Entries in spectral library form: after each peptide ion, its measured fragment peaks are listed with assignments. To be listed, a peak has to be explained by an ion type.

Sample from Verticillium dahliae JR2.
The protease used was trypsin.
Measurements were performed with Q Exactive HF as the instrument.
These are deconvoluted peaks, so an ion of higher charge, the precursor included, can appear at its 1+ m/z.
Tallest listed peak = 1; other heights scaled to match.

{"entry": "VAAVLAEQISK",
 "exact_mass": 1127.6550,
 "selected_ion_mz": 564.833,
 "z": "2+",
 "peak_mz": [84.045, 84.081, 86.097, 101.071, 129.103, 130.086, 143.118, 147.113, 157.133, 171.113, 185.129, 201.086, 201.123, 234.144, 242.150, 258.111, 284.197, 313.224, 329.145, 341.218, 347.228, 355.233, 371.190, 442.229, 457.278, 475.286, 604.329, 675.368, 788.452, 887.516, 958.556],
 "height": [0.04, 0.10, 0.37, 0.02, 0.19, 0.06, 0.69, 0.12, 0.02, 1.00, 0.04, 0.04, 0.02, 0.13, 0.94, 0.06, 0.08, 0.18, 0.16, 0.08, 0.10, 0.14, 0.02, 0.14, 0.02, 0.11, 0.13, 0.46, 0.71, 0.26, 0.31],
 "label": ["immonium E-H2O", "immonium K-NH3", "immonium L/I", "immonium Q", "y1-H2O", "y1-NH3", "a2", "y1", "internal LA-CO", "b2", "internal LA", "internal AE", "internal IS", "y2", "b3", "internal EQ", "internal AVL", "a4", "internal AEQ", "b4", "y3", "internal AAVL", "internal EQI", "internal LAEQ", "y4-H2O", "y4", "y5", "y6", "y7", "y8", "y9"]}
Probability: 99%